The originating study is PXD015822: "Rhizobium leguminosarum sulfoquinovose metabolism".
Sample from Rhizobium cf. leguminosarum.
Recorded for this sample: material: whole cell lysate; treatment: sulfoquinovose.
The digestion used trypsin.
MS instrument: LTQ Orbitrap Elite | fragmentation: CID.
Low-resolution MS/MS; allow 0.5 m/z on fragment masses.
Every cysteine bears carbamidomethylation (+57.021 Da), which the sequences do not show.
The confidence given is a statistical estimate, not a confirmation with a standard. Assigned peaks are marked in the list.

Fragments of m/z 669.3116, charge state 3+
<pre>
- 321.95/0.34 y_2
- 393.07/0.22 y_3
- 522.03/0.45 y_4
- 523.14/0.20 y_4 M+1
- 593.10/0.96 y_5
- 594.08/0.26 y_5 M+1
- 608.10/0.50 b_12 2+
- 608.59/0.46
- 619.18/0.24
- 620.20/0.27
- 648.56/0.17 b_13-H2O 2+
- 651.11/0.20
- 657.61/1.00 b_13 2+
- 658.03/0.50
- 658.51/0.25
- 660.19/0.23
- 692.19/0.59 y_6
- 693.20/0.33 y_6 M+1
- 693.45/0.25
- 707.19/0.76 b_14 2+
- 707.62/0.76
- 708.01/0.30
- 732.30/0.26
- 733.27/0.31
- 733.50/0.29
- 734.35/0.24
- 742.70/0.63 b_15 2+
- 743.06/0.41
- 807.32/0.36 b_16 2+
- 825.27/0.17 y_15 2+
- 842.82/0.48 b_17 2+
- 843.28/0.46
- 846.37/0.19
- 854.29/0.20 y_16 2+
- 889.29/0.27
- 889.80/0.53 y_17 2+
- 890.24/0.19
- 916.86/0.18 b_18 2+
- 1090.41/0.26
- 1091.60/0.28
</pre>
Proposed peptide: DLAGDGDHYAAEVVAEAFR, probability 0.99
Elemental formula: C87H128N24O31
Monoisotopic mass: 2004.9177 Da
Mass error: -2.4 ppm
Share of listed intensity explained: 56%
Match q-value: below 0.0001